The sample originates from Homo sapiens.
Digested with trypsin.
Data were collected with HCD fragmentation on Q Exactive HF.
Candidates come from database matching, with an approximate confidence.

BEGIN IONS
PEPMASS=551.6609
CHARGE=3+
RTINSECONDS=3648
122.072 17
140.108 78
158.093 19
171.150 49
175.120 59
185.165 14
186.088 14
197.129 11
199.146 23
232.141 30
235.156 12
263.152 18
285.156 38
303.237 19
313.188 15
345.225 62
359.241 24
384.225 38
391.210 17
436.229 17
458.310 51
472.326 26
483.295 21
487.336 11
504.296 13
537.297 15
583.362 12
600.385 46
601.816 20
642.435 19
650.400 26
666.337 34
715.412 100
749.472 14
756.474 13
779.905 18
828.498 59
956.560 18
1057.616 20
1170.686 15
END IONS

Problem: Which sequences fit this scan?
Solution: VVNAVLTQIDQIK(+56.03)R [probable, 90%]

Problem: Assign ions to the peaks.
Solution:
ion	m/z
y1	175.12
y2	359.24
y3	472.33
y4	600.39
y5	715.41
y6	828.50
y7	956.56
y9	1170.69
b2	199.15
b3	313.19
b4	384.23
b5	483.30
y1-17	158.09
y4-17	583.36
a2	171.15
int NA	186.09
int VNA	285.16

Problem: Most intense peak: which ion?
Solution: You are looking at y5 at m/z 715.412, which corresponds to the last 5 residues (DQIKR), charge 1+.

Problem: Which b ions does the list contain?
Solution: b2, b3, b4 and b5.